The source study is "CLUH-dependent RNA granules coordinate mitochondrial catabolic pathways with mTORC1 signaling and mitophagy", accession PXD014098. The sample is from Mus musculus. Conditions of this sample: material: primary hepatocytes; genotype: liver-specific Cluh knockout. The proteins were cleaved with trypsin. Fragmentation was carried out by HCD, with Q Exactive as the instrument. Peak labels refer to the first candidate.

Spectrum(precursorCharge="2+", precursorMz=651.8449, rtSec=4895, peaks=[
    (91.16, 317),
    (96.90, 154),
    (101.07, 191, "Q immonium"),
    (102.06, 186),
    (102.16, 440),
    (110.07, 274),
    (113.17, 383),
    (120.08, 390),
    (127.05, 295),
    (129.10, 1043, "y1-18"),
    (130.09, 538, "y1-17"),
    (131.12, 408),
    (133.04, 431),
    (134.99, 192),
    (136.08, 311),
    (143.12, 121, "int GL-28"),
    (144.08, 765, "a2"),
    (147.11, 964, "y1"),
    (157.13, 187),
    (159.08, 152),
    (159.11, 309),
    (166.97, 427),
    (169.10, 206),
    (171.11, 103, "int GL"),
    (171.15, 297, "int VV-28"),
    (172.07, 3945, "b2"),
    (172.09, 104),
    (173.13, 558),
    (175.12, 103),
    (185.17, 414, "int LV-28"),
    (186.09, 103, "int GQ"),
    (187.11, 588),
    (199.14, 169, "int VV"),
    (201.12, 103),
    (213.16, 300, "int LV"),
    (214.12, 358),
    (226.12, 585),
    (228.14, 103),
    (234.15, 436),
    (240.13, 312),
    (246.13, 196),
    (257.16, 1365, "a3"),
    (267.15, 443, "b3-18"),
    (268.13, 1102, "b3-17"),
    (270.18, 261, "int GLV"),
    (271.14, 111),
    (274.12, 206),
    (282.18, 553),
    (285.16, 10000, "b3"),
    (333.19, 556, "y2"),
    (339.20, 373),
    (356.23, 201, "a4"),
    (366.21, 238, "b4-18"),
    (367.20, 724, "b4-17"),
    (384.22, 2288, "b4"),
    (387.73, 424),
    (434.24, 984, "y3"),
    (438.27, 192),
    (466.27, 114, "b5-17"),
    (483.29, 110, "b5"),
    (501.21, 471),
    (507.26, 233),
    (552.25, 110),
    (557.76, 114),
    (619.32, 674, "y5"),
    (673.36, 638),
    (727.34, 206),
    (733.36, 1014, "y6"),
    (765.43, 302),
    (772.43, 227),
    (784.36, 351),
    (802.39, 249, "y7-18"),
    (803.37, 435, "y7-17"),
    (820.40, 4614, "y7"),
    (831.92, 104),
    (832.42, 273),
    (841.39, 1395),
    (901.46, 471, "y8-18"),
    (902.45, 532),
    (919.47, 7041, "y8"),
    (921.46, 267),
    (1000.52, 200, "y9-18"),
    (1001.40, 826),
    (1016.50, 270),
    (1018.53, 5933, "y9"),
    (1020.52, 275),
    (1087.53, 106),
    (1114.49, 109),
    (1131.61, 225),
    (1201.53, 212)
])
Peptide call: NGLVVSNGQTWK
Confidence: firm
PTMs: none
Chemical formula: C57H91N17O18
Calculated monoisotopic mass: 1301.6728 Da
Precursor mass error: +1.9 ppm
Taxon: Mus musculus
Order not shown by the fragments: N1-G2, G8-Q9
Looks chimeric with: VSLC[+57.0215]GGGYC[+57.0215]ISK, charge 2, m/z 650.81; its peaks: 187.11 is b2, 234.15 is y2, 507.26 is y4, 727.34 is y6, 841.39 is y8, 1201.53 is y11